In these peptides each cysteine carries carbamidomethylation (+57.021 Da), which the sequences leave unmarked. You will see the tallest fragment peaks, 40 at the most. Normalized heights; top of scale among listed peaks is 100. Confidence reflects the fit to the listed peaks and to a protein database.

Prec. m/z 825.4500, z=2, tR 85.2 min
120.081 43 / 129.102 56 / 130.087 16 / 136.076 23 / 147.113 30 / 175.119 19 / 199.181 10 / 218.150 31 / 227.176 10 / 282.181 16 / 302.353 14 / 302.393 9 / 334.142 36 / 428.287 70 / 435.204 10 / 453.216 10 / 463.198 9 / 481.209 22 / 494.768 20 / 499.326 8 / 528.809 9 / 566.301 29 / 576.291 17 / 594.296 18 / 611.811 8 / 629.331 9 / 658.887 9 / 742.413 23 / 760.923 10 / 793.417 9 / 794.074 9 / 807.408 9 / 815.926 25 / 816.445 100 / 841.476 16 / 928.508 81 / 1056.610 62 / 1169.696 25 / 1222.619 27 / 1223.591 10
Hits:
1. EGFFLKSVENAPLAK	secure
Mods: none | Theoretical neutral mass: 1648.8825 Da | Share of listed intensity explained: 81% | Measured neutral mass: 1648.885 Da | Order not fixed by the main ion series: G2-F3, E9-N10, P12-L13
Matched peaks:
816.45  precursor-H2O²⁺
928.51  y9
428.29  y4
1056.61  y10
129.10  y1-H2O
120.08  imm(F)
334.14  b3
218.15  y2
147.11  y1
566.30  a5
1222.62  b11
1169.70  y11
742.41  y7
481.21  b4
594.30  b5
576.29  b10²⁺
130.09  y1-NH3
282.18  internal APL
841.48  y8
453.22  a4
760.92  y14²⁺
528.81  y10²⁺
463.20  b4-H2O
658.89  y12²⁺
499.33  y5
611.81  b11²⁺

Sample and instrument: The sample was taken from Homo sapiens. The sample: material: cultured breast cancer cells. Protease for the digest: trypsin. MS2 fragmentation method: HCD.